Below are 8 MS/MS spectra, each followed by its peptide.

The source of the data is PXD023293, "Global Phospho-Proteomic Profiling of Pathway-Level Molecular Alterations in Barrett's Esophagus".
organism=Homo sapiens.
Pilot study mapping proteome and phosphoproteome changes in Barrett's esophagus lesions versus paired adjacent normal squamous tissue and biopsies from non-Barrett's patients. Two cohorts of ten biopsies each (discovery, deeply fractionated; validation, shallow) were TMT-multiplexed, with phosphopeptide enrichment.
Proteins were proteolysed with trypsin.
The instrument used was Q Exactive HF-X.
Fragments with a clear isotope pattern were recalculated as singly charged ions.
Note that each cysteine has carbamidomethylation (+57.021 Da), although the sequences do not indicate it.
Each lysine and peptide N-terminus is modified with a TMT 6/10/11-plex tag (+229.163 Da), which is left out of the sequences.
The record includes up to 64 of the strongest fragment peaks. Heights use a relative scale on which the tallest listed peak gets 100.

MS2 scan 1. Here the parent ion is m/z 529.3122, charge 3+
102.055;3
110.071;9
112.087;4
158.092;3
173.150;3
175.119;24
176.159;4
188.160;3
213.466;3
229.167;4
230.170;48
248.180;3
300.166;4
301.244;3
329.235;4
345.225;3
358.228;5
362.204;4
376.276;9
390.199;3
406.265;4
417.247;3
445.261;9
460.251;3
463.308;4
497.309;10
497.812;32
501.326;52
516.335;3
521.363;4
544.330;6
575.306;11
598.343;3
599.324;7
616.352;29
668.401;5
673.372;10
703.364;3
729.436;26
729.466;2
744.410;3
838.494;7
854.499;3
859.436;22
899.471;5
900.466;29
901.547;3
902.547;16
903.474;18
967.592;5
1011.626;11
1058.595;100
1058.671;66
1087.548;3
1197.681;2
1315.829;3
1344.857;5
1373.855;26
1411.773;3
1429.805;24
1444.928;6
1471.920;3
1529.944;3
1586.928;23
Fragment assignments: 175.12 = y1; 1011.63 = y6; 329.24 = b1; 575.31 = b3; 703.36 = b4; 1197.68 = b6; 158.09 = y1-17; 497.31 = y6-18(2+); 301.24 = a1; 110.07 = Imm-H; 112.09 = Imm-R-17; 230.17 = tag ion
Leading candidate: VMDQHKLTR, highly likely, 90%
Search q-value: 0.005
Order not shown by the fragments: M2-D3, H5-K6, L7-T8

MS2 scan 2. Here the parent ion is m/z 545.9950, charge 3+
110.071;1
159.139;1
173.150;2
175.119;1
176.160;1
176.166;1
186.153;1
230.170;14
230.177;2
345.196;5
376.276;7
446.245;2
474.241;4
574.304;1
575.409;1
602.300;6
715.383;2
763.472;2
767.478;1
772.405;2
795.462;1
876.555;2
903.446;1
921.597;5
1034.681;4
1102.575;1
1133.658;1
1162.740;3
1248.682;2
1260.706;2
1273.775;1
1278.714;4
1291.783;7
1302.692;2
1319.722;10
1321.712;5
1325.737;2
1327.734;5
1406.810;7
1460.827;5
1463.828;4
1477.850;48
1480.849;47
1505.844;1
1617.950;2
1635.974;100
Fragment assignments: 376.28 = y1; 921.60 = y4; 1034.68 = y5; 1162.74 = y6; 1291.78 = y7; 345.20 = b1; 474.24 = b2; 602.30 = b3; 715.38 = b4; 772.41 = b5; 903.45 = b6; 1260.71 = b7; 1273.78 = y7-18; 446.25 = a2; 574.30 = a3; 1635.97 = precursor; 230.17 = tag ion
Leading candidate: DEQLGMKK, almost certain, 99%
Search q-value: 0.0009
Order not shown by the fragments: none

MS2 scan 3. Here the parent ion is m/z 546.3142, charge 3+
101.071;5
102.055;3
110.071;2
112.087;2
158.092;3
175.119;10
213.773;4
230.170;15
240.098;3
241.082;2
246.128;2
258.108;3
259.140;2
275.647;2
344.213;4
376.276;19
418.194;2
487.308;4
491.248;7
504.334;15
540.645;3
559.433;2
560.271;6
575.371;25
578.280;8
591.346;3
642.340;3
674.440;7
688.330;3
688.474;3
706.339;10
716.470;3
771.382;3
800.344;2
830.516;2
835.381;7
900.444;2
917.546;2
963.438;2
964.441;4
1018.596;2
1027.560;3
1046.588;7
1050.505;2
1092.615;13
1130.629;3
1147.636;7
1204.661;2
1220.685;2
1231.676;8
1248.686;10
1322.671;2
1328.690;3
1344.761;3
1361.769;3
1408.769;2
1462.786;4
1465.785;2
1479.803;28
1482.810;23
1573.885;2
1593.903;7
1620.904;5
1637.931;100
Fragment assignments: 175.12 = y1; 591.35 = y5; 1050.51 = y9; 716.47 = b2; 830.52 = b3; 917.55 = b4; 1046.59 = b5; 1147.64 = b6; 1248.69 = b7; 1361.77 = b8; 158.09 = y1-17; 259.14 = y2-17; 559.43 = a1; 688.47 = a2; 1018.60 = a5; 1220.69 = a7; 102.06 = Imm-E; 112.09 = Imm-R-17; 230.17 = tag ion
Leading candidate: KENSETTLTR, almost certain, 99%
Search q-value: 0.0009
Order not shown by the fragments: none

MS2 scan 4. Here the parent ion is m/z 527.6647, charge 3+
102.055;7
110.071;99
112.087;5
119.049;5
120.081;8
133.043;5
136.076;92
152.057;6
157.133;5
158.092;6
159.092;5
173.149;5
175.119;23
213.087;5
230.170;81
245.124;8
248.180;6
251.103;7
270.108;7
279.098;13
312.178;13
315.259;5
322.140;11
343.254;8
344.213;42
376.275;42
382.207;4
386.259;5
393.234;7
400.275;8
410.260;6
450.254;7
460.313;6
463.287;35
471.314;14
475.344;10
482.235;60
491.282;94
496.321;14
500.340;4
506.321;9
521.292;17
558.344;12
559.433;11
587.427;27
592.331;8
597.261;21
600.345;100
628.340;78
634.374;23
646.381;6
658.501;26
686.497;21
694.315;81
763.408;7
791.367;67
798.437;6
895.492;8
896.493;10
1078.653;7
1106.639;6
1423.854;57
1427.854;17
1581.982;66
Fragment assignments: 376.28 = y1; 475.34 = y2; 798.44 = y4; 895.49 = y5; 587.43 = b1; 686.50 = b2; 1106.64 = b5; 559.43 = a1; 658.50 = a2; 1078.65 = a5; 133.04 = Imm-C(cam); 136.08 = Imm-Y; 230.17 = tag ion
Leading candidate: KVPYCVK, highly likely, 95%
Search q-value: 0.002
Order not shown by the fragments: Y4-C5

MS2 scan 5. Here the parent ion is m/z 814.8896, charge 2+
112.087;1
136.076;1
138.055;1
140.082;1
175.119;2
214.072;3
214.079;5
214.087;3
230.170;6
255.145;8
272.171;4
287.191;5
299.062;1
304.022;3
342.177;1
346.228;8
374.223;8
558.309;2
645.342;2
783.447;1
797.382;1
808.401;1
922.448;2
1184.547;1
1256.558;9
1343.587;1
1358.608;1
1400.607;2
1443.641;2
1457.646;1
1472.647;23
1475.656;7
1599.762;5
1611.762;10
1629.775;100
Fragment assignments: 175.12 = y1; 272.17 = y2; 287.19 = b1; 374.22 = b2; 558.31 = b4; 645.34 = b5; 808.40 = b6; 922.45 = b7; 255.15 = y2-17; 342.18 = y3-17; 346.23 = a2; 112.09 = Imm-R-17; 136.08 = Imm-Y; 230.17 = tag ion
Leading candidate: GSPSSYNSSSSSPR, almost certain, 99%
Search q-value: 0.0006
Order not shown by the fragments: P3-S4

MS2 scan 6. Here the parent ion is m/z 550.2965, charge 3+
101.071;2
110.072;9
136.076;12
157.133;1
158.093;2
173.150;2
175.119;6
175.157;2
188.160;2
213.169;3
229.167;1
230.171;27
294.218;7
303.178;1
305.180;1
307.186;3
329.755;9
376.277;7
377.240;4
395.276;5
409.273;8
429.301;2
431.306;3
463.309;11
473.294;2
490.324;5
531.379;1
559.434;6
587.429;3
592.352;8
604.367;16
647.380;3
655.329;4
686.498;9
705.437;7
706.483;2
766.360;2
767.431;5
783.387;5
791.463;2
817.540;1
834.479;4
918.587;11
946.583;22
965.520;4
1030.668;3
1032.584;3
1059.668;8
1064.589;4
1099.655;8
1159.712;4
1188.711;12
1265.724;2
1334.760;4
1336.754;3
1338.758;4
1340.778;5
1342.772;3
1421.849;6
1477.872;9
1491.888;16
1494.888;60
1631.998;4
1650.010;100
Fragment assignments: 175.12 = y1; 303.18 = y2; 655.33 = y5; 783.39 = y6; 377.24 = b1; 490.32 = b2; 604.37 = b3; 767.43 = b4; 158.09 = y1-17; 766.36 = y6-17; 101.07 = Imm-Q; 110.07 = Imm-H; 136.08 = Imm-Y; 230.17 = tag ion
Leading candidate: FLNYVQSQHQR, highly likely, 90%
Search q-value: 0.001
Order not shown by the fragments: S7-H9

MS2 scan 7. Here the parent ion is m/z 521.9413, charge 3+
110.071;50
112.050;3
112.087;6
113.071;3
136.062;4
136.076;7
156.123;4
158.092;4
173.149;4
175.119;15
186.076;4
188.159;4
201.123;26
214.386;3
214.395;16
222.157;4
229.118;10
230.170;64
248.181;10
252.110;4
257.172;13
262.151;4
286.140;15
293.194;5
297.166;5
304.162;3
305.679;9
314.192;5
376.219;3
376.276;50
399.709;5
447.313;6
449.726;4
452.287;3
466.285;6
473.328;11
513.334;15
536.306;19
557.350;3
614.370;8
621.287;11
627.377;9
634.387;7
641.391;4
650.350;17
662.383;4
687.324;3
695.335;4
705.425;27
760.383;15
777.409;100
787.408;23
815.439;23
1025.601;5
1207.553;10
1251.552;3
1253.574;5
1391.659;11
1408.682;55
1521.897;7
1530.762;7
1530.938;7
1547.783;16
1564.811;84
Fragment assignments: 376.28 = y1; 536.31 = y2; 650.35 = y3; 787.41 = y4; 662.38 = b3; 777.41 = b4; 760.38 = b4-17; 634.39 = a3; 110.07 = Imm-H; 112.09 = Imm-R-17; 230.17 = tag ion
Leading candidate: FREDHNCK, almost certain, 98%
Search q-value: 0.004
Order not shown by the fragments: F1-E3

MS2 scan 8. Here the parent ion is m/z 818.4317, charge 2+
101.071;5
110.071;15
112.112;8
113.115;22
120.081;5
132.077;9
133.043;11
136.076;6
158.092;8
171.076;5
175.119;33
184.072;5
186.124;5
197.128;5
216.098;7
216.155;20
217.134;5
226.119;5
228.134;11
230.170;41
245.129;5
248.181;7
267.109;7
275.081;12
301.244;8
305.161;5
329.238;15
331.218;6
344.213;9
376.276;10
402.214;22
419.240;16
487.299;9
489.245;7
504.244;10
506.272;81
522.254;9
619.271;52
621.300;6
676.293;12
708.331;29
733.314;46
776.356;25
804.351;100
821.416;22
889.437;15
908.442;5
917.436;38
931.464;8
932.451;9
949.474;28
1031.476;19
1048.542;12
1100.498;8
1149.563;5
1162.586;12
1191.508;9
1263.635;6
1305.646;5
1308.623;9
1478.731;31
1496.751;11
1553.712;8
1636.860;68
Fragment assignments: 175.12 = y1; 487.30 = y4; 1305.65 = y11; 331.22 = b1; 1149.56 = b8; 158.09 = y1-17; 889.44 = b6-18; 101.07 = Imm-Q; 133.04 = Imm-C(cam); 230.17 = tag ion
Leading candidate: TCTVSELEAQLR, highly likely, 90%
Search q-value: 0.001
Order not shown by the fragments: C2-E8, A9-L11